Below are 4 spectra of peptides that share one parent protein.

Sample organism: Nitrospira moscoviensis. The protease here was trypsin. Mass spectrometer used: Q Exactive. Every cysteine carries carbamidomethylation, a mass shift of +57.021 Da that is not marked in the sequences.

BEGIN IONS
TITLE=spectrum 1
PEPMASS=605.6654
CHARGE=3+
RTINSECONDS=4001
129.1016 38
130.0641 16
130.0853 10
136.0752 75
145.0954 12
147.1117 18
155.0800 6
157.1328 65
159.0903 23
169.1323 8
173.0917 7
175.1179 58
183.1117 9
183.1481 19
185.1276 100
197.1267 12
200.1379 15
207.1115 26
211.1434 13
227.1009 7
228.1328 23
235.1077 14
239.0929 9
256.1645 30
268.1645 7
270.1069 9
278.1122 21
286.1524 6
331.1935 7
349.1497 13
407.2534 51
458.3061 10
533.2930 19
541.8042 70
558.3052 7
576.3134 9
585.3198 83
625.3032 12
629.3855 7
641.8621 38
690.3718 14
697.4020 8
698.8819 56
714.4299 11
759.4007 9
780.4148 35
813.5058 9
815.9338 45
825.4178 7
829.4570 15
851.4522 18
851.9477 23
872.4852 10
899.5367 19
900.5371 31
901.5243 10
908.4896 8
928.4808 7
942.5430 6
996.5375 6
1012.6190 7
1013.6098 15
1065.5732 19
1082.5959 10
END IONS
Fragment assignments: 175.12 y1 +R, 714.43 y6, 813.51 y7 +V, 407.25 y7++, 1082.60 y10 +PGD, 541.80 y10++, 585.32 y11++ +S, 641.86 y12++ +L, 698.88 y13++ +N, 780.41 y14++ +Y, 815.93 y15++ +A, 851.45 y16++ +A, 185.13 b2 +LA, 256.16 b3 +A, 697.40 y6-NH3, 1065.57 y10-NH3, 533.29 y10-NH3++, 576.31 y11-H2O++, 690.37 y13-NH3++, 157.13 a2, 155.08 int PG, 200.14 int NL-CO, 207.11 int AY-CO, 228.13 int NL, 235.11 int AY, 270.11 int PGD, 278.11 int YN, 349.15 int AYN, 136.08 imm. Y, 851.95 y16++ isotope
Candidate: LAAYNLSPGDVQAALRR
How sure: confident, 99%

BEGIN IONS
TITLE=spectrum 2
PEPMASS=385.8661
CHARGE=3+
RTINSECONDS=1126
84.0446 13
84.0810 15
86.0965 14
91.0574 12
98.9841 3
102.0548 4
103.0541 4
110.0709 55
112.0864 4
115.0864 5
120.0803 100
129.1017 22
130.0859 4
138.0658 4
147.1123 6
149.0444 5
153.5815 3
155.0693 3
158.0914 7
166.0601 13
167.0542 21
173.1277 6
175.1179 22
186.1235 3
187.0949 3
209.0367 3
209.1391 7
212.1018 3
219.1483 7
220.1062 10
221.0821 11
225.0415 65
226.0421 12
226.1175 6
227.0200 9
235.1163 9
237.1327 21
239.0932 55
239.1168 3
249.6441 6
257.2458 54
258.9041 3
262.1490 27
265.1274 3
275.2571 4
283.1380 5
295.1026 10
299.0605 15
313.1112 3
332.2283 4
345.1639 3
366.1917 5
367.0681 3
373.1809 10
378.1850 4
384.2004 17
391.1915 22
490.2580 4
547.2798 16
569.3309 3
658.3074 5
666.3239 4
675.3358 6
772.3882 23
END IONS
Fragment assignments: 175.12 y1 +R, 262.15 y2 +S, 391.19 y3 +E, 490.26 y4 +V, 547.28 y5 +G, 675.34 y6 +Q, 772.39 y7 +P, 384.20 b3 +FVH, 158.09 y1-NH3, 373.18 y3-H2O, 187.09 y3-H2O++, 658.31 y6-NH3, 378.19 y7-NH3++, 366.19 b3-H2O, 219.15 a2, 209.14 int VH-CO, 226.12 int PQ, 235.12 int HP, 237.13 int VH, 283.14 int PQG, 84.04 imm. E-H2O, 102.05 imm. E, 110.07 imm. H, 112.09 imm. R-NH3, 120.08 imm. F
Candidate: FVHPQGVESR
How sure: confident, 99%

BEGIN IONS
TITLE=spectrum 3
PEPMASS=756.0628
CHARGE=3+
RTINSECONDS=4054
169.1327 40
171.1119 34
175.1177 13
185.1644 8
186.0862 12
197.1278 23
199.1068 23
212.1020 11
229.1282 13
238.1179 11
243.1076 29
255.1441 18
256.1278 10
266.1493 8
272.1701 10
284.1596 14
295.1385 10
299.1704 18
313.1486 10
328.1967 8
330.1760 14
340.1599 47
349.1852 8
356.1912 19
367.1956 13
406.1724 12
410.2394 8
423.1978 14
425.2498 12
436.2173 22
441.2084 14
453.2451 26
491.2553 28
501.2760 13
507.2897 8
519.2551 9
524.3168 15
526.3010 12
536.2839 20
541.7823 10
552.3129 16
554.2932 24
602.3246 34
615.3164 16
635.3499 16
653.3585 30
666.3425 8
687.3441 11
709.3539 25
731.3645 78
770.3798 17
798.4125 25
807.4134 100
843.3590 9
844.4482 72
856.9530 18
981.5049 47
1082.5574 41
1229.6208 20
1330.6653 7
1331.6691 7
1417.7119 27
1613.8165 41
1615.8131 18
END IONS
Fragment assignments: 175.12 y1 +R, 272.17 y2 +P, 501.28 y5 +GTA, 602.32 y6 +T, 731.36 y7 +E, 844.45 y8 +I, 981.50 y9 +H, 491.26 y9++, 1082.56 y10 +T, 541.78 y10++, 1229.62 y11 +F, 615.32 y11++, 1330.67 y12 +T, 1417.71 y13 +S, 709.35 y13++, 1613.82 y15 +PV, 807.41 y15++, 856.95 y16++ +V, 199.11 b2 +TP, 256.13 b3 +G, 313.15 b4 +G, 441.21 b5 +Q, 554.29 b6 +L, 653.36 b7 +V, 255.14 y2-NH3, 798.41 y15-H2O++, 238.12 b3-H2O, 295.14 b4-H2O, 423.20 b5-H2O, 536.28 b6-H2O, 635.35 b7-H2O, 171.11 a2, 169.13 int VP-CO, 186.09 int GQ, 197.13 int VP, 212.10 int PGG, 243.11 int GGQ, 266.15 int PVS-H2O, 284.16 int PVS, 299.17 int GQL, 340.16 int PGGQ, 356.19 int GGQL, 453.25 int PGGQL, 552.31 int PGGQLV, 1331.67 y12 isotope
Candidate: TPGGQLVPVSTFTHIETGTAPR
How sure: confident, 99%

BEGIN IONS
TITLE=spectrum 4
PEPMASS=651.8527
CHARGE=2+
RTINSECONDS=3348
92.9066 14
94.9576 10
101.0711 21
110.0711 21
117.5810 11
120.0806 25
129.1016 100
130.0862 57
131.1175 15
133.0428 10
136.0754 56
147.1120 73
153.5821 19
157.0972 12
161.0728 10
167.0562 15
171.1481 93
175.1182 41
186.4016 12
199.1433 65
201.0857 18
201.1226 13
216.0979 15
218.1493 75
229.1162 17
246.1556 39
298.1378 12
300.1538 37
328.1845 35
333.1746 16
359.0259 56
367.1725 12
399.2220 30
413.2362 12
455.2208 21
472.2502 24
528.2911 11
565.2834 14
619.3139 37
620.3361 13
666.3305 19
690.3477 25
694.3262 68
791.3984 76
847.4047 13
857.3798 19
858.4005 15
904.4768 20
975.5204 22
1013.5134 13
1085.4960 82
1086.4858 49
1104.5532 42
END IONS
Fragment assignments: 175.12 y1 +R, 246.16 y2 +A, 472.25 y4 +PE, 619.31 y5 +F, 690.35 y6 +A, 791.40 y7 +T, 904.48 y8 +I, 975.52 y9 +A, 1104.55 y10 +E, 199.14 b2 +VV, 328.18 b3 +E, 399.22 b4 +A, 455.22 y4-NH3, 171.15 a2, 298.14 int PEA, 300.15 int VEA, 413.24 int VEAI, 120.08 imm. F
Candidate: VVEAITAFPEAR
How sure: confident, 99%
Probably mixed in: GRFGFEYLDAK (2+, m/z 651.82): 147.11 y1, 218.15 y2, 333.17 y3, 565.28 b5, 694.33 b6, 1085.50 b9

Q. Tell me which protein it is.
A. Multidrug efflux system protein (NITMOv2_0022, A0A0K2G680).

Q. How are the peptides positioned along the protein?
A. LAAYNLSPGDVQAALRR (195-211), FVHPQGVESR (490-499), VVEAITAFPEAR (582-593), TPGGQLVPVSTFTHIETGTAPR (765-786).

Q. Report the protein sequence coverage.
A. 61 of 1031 residues (6%).